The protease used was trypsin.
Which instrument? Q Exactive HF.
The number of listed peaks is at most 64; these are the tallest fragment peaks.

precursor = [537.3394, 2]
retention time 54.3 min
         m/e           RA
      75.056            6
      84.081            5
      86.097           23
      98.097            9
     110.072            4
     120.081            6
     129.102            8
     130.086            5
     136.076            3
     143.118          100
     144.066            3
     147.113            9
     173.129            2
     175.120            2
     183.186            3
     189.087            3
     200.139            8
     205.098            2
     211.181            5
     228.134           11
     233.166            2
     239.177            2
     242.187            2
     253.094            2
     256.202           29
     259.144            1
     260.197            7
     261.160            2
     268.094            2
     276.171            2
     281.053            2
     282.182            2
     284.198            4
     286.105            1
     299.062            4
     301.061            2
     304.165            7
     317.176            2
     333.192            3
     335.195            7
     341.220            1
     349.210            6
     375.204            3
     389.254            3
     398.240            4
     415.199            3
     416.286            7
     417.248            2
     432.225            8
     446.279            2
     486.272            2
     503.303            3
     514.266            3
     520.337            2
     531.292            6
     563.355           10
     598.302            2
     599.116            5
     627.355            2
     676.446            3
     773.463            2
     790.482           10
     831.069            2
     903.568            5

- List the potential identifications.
    (cam)-ILNIFGVIK: 90%

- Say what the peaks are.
  143.118 -> a1, 256.202 -> a2, 86.097 -> immonium L/I, 228.134 -> int(LN), 563.355 -> y5, 790.482 -> y7, 147.113 -> y1, 432.225 -> int(NIFG), 129.102 -> y1-H2O, 200.139 -> int(LN-CO), 260.197 -> y2, 416.286 -> y4, 304.165 -> int(FGV), 120.081 -> immonium F, 903.568 -> y8, 84.081 -> immonium K-NH3, 130.086 -> y1-NH3, 398.240 -> b3, 284.198 -> b2, 676.446 -> y6, 375.204 -> int(NIF), 282.182 -> y5²⁺, 233.166 -> int(IF-CO), 773.463 -> y7-NH3, 261.160 -> int(IF), 205.098 -> int(FG), 242.187 -> y2-H2O, 417.248 -> int(IFGV), 341.220 -> int(LNI)

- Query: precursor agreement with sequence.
  Error -0.2 ppm vs. calculated m/z 537.3395.

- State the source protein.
  Transferrin receptor protein 1 (Tfrc, Q62351), residues 388 to 396.

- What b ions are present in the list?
  b2 and b3.